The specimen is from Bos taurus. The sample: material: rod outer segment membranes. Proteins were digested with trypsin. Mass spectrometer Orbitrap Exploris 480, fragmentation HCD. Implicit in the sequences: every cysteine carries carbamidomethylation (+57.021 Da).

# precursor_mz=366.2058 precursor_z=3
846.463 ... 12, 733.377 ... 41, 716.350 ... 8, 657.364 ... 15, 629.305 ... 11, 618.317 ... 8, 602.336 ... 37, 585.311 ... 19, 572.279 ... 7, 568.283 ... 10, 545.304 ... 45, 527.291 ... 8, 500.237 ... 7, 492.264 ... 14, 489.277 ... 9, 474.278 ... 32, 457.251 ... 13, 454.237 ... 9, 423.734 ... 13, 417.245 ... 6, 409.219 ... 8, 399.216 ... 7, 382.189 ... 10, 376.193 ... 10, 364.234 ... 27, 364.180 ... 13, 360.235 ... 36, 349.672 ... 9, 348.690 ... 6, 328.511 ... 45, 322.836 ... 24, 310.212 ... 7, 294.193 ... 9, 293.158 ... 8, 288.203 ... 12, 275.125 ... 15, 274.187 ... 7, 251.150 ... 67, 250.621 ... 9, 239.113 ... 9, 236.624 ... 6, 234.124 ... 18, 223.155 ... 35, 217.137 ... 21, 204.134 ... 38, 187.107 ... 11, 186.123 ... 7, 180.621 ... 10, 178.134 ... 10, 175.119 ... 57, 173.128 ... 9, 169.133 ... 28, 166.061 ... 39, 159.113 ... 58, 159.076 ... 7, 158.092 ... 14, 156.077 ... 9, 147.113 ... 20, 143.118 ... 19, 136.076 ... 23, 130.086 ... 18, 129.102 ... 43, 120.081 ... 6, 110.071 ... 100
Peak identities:
175.12  y1
360.24  y3
180.62  y3^2
474.28  y4
602.34  y5
733.38  y6
846.46  y7
423.73  y7^2
492.26  y8^2
328.51  y8^3
251.15  b2
364.23  b3
158.09  y1-17
457.25  y4-17
585.31  y5-17
293.16  y5-17^2
716.35  y6-17
223.16  a2
186.12  int GK
382.19  int HLM
110.07  immonium H
Potential peptides: {"IHLMQNGKR": 0.99}
Mods: none; Chemical formula: C46H81N17O12S; Cleavages seen: 7 of 8; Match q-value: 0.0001; Observed mass: 1095.596 Da; Residues whose order the peaks leave open: G7-K8